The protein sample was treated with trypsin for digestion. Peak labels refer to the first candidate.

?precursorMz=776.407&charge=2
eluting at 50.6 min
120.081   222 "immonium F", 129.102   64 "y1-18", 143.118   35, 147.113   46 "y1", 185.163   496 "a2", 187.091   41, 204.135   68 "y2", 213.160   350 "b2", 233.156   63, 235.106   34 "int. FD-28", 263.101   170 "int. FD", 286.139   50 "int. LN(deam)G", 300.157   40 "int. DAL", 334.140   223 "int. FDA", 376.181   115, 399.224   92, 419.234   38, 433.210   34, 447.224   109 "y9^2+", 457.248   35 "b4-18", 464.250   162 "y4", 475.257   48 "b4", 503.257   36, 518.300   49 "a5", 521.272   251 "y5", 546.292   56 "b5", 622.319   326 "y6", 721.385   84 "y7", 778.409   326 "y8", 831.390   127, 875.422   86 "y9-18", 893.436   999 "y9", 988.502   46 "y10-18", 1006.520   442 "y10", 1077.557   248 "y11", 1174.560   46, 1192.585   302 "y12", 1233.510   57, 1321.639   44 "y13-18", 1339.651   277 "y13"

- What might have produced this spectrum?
  VLFDALN(deam)GVTGPYGK
Estimated probability: 99%